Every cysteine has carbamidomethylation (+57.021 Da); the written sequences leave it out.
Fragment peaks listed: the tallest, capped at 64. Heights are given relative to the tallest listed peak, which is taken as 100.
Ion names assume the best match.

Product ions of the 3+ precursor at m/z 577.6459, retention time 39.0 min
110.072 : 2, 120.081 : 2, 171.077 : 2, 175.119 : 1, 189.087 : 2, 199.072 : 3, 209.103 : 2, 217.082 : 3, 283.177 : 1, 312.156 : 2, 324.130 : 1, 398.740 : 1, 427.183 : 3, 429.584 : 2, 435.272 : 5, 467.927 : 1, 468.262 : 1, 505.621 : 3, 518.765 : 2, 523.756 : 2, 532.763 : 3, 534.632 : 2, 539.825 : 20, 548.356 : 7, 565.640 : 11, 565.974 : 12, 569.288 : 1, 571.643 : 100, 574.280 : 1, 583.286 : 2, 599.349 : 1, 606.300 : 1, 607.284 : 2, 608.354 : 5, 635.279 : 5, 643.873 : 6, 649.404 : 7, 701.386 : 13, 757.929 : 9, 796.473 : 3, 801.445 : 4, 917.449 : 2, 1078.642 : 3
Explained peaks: 175.12 [y1 +R] | 435.27 [y3 +FI] | 548.36 [y4 +L] | 649.40 [y5 +T] | 796.47 [y6 +F] | 398.74 [y6^2+] | 1078.64 [y9 +PGK] | 539.83 [y9^2+] | 608.35 [y10^2+ +H] | 643.87 [y11^2+ +A] | 701.39 [y12^2+ +D] | 467.93 [y12^3+] | 757.93 [y13^2+ +L] | 505.62 [y13^3+] | 801.45 [y14^2+ +S] | 534.63 [y14^3+] | 217.08 [b2 +ES] | 599.35 [y10-18^2+] | 199.07 [b2-18] | 312.16 [b3-18] | 427.18 [b4-18] | 635.28 [b6-18] | 917.45 [b9-18] | 532.76 [b10-18^2+] | 583.29 [b11-18^2+] | 189.09 [a2] | 571.64 [p-18^3+] | 209.10 [internal AH] | 283.18 [internal PGK] | 324.13 [internal DAH] | 110.07 [imm H] | 120.08 [imm F] | 468.26 [y12^3+ isotope]
ID: ESLDAHPGKFTLFIR 0.99
Elemental formula: C80H123N21O22; Calculated monoisotopic mass: 1729.9152 Da; Mass error: +0.4 ppm; Backbone bonds with an ion: 11 of 14; Order not shown by the fragments: P7-K9, F13-I14

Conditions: Sample conditions: run type: standard. Fragmentation mode: HCD. Origin: chemical peptide synthesis.